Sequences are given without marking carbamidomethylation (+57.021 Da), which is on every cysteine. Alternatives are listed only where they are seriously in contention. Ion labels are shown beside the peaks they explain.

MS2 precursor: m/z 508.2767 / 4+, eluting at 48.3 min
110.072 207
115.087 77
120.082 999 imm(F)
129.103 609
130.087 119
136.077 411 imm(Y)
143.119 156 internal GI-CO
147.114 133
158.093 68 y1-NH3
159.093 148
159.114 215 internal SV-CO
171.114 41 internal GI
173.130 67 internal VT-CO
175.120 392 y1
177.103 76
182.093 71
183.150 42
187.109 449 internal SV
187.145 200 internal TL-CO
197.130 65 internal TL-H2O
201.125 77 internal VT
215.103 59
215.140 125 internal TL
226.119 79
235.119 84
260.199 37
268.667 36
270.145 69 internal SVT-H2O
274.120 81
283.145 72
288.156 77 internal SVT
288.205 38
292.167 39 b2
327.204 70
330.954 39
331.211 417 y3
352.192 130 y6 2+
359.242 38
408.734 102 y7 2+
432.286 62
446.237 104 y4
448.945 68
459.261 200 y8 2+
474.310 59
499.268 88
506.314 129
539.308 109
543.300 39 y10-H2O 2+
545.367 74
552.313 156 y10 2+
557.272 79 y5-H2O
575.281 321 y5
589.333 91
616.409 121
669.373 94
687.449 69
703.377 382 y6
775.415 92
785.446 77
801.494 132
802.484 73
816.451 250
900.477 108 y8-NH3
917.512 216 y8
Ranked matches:
1) YKGIFNGFSVTLKEDGVR (99%)
Calculated monoisotopic mass: 2029.0633 Da
Share of listed intensity explained: 61%
Protein's organism: Homo sapiens
Measured neutral mass: 2029.078 Da

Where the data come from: Origin (species): Homo sapiens. Digestion was done with trypsin. The fragments were produced by HCD.